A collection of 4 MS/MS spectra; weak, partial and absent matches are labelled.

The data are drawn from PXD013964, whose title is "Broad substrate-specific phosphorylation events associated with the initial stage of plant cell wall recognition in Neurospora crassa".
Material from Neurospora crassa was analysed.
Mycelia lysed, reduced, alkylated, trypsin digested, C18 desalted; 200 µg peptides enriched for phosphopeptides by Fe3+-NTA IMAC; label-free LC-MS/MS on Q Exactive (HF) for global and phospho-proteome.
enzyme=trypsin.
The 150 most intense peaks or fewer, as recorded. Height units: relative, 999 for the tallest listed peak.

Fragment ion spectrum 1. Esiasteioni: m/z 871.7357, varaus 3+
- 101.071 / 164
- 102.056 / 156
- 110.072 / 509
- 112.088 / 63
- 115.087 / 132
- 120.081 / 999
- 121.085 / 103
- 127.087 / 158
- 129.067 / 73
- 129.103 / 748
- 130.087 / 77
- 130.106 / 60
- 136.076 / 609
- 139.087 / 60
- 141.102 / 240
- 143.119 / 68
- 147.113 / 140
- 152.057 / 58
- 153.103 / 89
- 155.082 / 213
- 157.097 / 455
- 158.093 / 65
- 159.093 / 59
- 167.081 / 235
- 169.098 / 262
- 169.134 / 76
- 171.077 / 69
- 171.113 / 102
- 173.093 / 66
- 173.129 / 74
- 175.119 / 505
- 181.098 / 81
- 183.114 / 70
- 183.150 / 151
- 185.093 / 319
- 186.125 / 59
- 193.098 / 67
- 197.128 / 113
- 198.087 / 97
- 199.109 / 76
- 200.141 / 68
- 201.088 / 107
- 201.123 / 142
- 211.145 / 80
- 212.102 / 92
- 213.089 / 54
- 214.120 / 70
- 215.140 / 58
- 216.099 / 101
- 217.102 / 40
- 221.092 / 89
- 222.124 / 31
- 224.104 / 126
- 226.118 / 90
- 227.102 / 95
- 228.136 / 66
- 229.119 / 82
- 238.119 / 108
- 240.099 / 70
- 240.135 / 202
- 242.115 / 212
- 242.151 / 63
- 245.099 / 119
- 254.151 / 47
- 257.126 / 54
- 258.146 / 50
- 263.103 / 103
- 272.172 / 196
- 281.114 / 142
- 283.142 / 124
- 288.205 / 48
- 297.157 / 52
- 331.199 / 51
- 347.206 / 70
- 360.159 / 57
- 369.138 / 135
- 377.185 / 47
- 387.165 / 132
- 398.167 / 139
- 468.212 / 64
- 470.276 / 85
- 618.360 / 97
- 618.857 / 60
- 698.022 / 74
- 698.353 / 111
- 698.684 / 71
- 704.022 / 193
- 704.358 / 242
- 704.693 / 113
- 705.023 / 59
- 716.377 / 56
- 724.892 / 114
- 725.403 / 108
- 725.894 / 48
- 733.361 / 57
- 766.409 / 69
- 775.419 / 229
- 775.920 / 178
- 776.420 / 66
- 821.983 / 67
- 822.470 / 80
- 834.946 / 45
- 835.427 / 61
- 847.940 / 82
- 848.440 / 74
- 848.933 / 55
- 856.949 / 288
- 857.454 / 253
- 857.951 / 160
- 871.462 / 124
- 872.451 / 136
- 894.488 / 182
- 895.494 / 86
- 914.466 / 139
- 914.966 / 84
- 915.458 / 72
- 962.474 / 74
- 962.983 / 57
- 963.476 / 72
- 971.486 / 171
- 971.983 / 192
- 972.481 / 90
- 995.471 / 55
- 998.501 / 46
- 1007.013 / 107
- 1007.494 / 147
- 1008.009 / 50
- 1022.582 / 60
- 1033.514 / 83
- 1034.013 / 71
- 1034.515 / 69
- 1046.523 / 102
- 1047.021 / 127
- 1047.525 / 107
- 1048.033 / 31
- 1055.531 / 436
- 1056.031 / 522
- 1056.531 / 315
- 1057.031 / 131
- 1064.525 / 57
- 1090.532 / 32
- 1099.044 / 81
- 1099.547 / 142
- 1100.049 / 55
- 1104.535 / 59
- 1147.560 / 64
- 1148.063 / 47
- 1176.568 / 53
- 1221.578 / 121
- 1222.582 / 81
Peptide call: YGPSPANDYTS[+79.9663]GSGRKPGFFASLR as its M+1 isotope
Estimated probability: 45%
Could also be: YGPSPANDYTSGS[+79.9663]GRKPGFFASLR as its M+1 isotope (prob. 30%)
Peak identities, assuming the first: imm(F) = 120.081 | imm(Y) = 136.076 | y20-H3PO4++ M+1 = 1056.031 | y1 = 175.119 | y20-H3PO4++ = 1055.531 | y20-H3PO4++ M+2 = 1056.531 | y16-H3PO4++ = 856.949 | y16-H3PO4++ M+1 = 857.454 | y15-H3PO4++ = 775.419 | int(GPS) = 242.115 | y18-H3PO4++ M+1 = 971.983 | y8 = 894.488 | y15-H3PO4++ M+1 = 775.920 | y18-H3PO4++ = 971.486 | y16-H3PO4++ M+2 = 857.951 | y21-H3PO4++ M+1 = 1099.547 | y17-H3PO4++ = 914.466 | int(PAND) = 398.167 | b4-H2O = 387.165 | y20-H3PO4++ M+3 = 1057.031 | int(GPS-H2O) = 224.104 | int(PAN) = 283.142 | y14-H3PO4++ = 724.892 | y19-H3PO4++ = 1007.013 | imm(F) M+1 = 121.085 | y11++ = 618.360 | y18-H3PO4++ M+2 = 972.481 | b2 = 221.092 | y8 M+1 = 895.494 | y17-H3PO4++ M+1 = 914.966 | y21-H3PO4++ = 1099.044 | a2 = 193.098 | y15-H3PO4++ M+2 = 776.420 | y1-NH3 = 158.093 | y22-H3PO4++ = 1147.560 | imm(R-NH3) = 112.088 | y9 = 1022.582 | y11++ M+1 = 618.857 | y20++ = 1104.535 | y21-H3PO4++ M+2 = 1100.049 | y2 = 288.205 | y22-H3PO4++ M+1 = 1148.063

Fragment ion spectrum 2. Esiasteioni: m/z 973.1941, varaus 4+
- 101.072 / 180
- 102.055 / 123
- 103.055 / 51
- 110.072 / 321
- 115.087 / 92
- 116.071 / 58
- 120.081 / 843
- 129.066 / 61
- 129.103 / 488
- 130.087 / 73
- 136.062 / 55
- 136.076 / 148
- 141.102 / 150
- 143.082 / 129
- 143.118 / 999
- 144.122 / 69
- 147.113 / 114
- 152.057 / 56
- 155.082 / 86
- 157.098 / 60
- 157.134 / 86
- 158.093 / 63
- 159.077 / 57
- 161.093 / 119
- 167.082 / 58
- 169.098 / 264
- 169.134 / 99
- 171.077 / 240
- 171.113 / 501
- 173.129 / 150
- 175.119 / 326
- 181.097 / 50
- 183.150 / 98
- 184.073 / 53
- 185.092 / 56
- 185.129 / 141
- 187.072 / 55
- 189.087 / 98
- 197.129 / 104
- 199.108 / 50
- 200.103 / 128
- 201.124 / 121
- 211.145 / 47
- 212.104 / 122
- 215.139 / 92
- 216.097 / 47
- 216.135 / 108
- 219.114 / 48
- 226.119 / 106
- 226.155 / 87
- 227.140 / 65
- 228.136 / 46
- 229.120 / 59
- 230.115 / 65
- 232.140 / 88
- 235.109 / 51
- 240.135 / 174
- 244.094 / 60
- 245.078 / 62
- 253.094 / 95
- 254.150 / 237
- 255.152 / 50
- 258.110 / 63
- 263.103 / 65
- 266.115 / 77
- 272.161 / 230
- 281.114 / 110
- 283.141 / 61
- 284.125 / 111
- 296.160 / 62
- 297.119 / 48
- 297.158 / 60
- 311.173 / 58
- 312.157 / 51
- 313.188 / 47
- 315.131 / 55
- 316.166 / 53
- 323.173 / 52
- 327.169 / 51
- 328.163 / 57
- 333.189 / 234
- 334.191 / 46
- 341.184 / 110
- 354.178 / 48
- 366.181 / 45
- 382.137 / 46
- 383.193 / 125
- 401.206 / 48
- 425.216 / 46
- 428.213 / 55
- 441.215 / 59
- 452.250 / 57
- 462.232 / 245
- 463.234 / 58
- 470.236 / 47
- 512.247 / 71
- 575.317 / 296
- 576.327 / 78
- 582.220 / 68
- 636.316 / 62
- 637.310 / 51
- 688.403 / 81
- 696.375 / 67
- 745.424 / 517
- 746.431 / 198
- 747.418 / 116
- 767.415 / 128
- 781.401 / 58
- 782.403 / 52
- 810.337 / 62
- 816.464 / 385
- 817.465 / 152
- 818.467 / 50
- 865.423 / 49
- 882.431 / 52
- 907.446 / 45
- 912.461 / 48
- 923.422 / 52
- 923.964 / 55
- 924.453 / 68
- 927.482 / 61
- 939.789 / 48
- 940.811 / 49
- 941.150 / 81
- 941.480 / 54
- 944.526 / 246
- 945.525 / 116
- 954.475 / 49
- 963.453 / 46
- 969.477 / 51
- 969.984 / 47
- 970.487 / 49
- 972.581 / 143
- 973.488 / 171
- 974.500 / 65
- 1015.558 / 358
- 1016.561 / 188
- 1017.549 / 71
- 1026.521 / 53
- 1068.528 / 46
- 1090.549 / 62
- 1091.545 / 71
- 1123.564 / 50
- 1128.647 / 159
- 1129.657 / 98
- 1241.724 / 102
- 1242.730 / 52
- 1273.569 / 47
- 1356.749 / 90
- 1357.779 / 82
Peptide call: KEDS[+79.9663]PQKIEVDGPVDDQVGVELSAFDEDPAFAAYK as its M+1 isotope
Estimated probability: 25%
Could also be: KEDSPQ[+0.9840]KIEVDGPVDDQVGVELS[+79.9663]AFDEDPAFAAYK (prob. 10%)
Peak identities, assuming the first: imm(F) = 120.081 | y1-H2O = 129.103 | imm(Q) = 101.072 | b2-H2O = 240.135 | imm(Y) = 136.076 | y7 = 767.415 | imm(E) = 102.055 | y1 = 147.113 | y1-NH3 = 130.087 | y4 = 452.250 | y8 = 882.431 | y6-NH3++ = 327.169 | y8-NH3 = 865.423 | y11 = 1273.569

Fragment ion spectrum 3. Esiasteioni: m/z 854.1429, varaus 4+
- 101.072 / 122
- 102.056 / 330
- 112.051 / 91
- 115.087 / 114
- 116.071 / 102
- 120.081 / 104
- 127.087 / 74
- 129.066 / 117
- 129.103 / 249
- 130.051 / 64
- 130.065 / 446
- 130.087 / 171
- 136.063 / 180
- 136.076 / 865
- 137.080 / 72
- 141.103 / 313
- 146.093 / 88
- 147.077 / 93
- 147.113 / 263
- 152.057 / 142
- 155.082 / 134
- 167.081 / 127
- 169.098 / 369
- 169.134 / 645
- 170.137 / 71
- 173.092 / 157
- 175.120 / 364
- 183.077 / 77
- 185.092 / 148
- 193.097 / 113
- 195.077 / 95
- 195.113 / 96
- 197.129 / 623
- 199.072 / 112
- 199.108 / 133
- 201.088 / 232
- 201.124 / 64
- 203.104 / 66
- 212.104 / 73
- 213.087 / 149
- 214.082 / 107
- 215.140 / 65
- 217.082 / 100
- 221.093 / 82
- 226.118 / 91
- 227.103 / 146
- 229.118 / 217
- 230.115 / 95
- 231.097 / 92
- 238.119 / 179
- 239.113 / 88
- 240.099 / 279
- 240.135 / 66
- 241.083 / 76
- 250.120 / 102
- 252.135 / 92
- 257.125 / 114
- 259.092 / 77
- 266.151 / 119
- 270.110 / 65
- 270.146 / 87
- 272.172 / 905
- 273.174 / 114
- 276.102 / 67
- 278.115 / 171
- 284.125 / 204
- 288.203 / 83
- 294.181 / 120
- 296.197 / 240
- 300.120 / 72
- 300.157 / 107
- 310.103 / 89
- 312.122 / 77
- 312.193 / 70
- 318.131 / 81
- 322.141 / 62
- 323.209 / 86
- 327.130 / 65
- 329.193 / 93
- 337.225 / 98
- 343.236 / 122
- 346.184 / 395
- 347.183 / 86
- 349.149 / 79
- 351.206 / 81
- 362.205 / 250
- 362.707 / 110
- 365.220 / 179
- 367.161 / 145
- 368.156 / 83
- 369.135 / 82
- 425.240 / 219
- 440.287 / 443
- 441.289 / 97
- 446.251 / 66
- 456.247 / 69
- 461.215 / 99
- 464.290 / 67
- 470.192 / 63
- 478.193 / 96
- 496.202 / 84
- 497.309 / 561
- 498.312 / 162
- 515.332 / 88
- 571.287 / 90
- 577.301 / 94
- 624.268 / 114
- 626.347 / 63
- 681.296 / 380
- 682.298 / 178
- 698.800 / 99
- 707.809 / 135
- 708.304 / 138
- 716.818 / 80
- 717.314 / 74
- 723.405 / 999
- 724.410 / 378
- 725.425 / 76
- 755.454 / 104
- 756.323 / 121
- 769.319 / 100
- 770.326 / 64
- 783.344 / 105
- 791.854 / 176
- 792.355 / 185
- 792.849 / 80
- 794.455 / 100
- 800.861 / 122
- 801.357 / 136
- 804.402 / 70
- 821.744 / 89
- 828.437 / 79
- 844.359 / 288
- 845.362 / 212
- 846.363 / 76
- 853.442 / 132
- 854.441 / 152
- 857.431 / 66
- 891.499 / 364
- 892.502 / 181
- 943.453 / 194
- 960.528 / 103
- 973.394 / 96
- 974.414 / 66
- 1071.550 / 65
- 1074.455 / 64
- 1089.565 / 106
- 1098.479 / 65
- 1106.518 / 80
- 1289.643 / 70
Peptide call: QQET[+79.9663]NGEKAESETPAPVVEAEESPAPEGPPVK as its M+2 isotope
Estimated probability: 40%
Could also be: QQETNGEKAESET[+79.9663]PAPVVEAEESPAPEGPPVK as its M+2 isotope (prob. 20%); QQETNGEKAESETPAPVVEAEES[+79.9663]PAPEGPPVK as its M+2 isotope (prob. 15%); QQETNGEKAES[+79.9663]ETPAPVVEAEESPAPEGPPVK as its M+2 isotope (prob. 15%)
Peak identities, assuming the first: y7 = 723.405 | y5 = 497.309 | y4 = 440.287 | y7 M+1 = 724.410 | y9 = 891.499 | imm(E) = 102.056 | b2-NH3 = 240.099 | y1 = 147.113 | y7++ = 362.205 | y1-H2O = 129.103 | int(PVV) = 296.197 | int(PVVE) = 425.240 | int(PEG) = 284.125 | b15-H3PO4++ M+1 = 792.355 | y9 M+1 = 892.502 | int(PAPV) = 365.220 | b15-H3PO4++ = 791.854 | y1-NH3 = 130.087 | y5 M+1 = 498.312 | b13-H3PO4++ = 707.809 | y3 = 343.236 | a1 = 101.072 | int(PPV) = 294.181 | int(PAP) = 266.151 | b2 = 257.125 | y7++ M+1 = 362.707 | int(VEA) = 300.157 | y11-H2O = 1089.565 | b7-H3PO4 = 769.319 | y4 M+1 = 441.289 | int(PEGPPV) = 577.301 | int(GPP) = 252.135 | b2-H2O = 239.113 | int(TPA) = 270.146 | b3-H2O = 368.156 | int(GPPV) = 351.206 | int(SET) = 318.131 | int(SET-H2O) = 300.120 | y13-H2O = 1289.643 | int(PAPVV) = 464.290 | y9++ = 446.251 | y17-H2O++ = 857.431 | b7-H3PO4 M+1 = 770.326 | y6 = 626.347

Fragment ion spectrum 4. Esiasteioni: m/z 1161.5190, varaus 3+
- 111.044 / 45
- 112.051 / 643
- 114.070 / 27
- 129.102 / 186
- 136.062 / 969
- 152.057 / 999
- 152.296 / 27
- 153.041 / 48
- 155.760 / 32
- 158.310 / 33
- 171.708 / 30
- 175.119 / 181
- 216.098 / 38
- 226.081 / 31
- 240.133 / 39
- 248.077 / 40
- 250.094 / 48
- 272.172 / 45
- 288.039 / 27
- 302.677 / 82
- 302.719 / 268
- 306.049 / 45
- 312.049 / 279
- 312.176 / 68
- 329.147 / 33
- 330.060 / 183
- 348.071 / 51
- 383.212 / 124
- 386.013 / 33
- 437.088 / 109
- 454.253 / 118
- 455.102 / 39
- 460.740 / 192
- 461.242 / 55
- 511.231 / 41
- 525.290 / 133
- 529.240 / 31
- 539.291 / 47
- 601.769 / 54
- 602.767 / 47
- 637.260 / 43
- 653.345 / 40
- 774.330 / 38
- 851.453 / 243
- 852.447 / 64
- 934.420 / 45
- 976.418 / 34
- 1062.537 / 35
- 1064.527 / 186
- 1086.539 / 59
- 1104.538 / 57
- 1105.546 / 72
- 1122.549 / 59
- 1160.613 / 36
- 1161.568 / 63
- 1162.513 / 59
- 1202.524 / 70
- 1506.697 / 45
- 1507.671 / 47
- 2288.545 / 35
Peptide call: KQSSTASDESVEAVSPTSSAGGTDPSS[+79.9663]PTQAAAHR as its M+1 isotope
Estimated probability: 85%
Could also be: nothing close
Peak identities: y8 = 851.453 | y9-H3PO4++ = 460.740 | y1 = 175.119 | y5 = 525.290 | y3 = 383.212 | y4 = 454.253 | y11-H3PO4 M+1 = 1105.546 | y11 = 1202.524 | y2 = 312.176 | y11-H3PO4 = 1104.538 | y9-H3PO4++ M+1 = 461.242 | y11++ = 601.769 | b9 = 934.420 | b15 = 1506.697 | b10++ = 511.231 | y6 = 653.345 | b2-NH3 = 240.133 | int(SAG) = 216.098